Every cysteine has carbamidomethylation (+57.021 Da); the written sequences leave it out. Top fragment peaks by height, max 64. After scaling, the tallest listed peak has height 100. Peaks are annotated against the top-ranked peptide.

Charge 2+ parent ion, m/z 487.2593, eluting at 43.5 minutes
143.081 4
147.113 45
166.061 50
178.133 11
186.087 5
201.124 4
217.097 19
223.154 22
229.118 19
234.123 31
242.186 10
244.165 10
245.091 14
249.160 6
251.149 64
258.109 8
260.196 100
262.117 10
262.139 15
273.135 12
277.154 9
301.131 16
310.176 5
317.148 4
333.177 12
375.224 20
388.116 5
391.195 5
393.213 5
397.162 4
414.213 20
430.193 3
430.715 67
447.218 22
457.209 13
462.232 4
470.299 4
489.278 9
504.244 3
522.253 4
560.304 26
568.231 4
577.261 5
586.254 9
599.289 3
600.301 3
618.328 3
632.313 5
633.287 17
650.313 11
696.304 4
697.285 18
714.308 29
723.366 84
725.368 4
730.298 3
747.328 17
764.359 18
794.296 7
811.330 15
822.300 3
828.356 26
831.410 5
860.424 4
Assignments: 147.113 (y1 +K), 262.139 (y2 +D), 333.177 (y3 +A), 447.218 (y4 +N), 560.304 (y5 +L), 723.366 (y6 +Y), 860.424 (y7 +H), 430.715 (y7^2+), 251.149 (b2 +IH), 414.213 (b3 +Y), 430.193 (y4-17), 223.154 (a2), 391.195 (internal YLN), 462.232 (internal YLNA)
Likeliest peptide: IHYLNADK
Conf.: 0.99
Molecular formula: C44H68N12O13
Calculated monoisotopic mass: 972.5029 Da
Mass error: +1.2 ppm
Cleavages seen: 7 of 7
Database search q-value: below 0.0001
Protein: Uncharacterized protein (B9G79_12825, A0A1Z3NAB2)
Observed mass: 972.504 Da

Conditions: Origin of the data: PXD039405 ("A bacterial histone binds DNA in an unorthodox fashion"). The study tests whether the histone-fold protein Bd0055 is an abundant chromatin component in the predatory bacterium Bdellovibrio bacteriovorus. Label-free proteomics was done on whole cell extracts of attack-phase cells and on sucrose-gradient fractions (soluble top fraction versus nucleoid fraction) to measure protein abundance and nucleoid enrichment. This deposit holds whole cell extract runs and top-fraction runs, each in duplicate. Recorded for this sample: organism: Bdellovibrio bacteriovorus; material: cells; extract: whole cell extract; method: Q Exactive, HCD, 120 min gradient. The proteins had been digested by trypsin. The technique used to fragment the peptides was HCD.